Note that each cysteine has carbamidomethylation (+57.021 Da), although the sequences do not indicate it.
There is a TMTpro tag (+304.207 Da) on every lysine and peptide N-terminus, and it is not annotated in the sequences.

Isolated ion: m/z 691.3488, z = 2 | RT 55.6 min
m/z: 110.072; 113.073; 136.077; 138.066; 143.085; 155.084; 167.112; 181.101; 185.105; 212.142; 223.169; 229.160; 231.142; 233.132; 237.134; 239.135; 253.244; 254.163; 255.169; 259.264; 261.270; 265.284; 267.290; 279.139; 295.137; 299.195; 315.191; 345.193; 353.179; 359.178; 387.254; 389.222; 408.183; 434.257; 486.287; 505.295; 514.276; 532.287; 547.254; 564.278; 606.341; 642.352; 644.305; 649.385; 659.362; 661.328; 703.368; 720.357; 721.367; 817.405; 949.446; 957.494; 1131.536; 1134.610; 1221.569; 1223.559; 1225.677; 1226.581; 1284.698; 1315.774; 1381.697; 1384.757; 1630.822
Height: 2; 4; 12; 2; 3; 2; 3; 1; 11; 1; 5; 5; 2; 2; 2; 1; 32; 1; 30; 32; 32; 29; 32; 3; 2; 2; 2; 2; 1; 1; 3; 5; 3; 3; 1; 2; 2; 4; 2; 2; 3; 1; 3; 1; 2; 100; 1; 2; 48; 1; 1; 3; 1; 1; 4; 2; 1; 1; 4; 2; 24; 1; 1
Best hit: EATDPRPYE [0.99]
PTMs: only the fixed ones
Monoisotopic mass: 1380.6846 Da
Precursor error: -1.1 ppm
Share of listed intensity explained: 41%
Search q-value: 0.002
Observed mass: 1380.683 Da
Peptide ends: one end was not made by the enzyme
Peak annotations: {"y5": 661.328, "b4": 721.367, "precursor": 1381.697, "immonium Y": 136.077, "b1": 434.257, "y5-NH3": 644.305, "b3": 606.341, "b6-NH3": 957.494, "b2": 505.295, "y4": 564.278, "y4-NH3": 547.254, "int PRPY": 514.276}

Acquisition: Sample organism: Cricetulus griseus. Conditions of this sample: run type: fraction series; strain: CHO-K1 GS; material: cells; extract: tryptic peptides, high pH reversed-phase fraction; fraction: fraction 1. Protease: trypsin. The measurements were made on timsTOF Pro.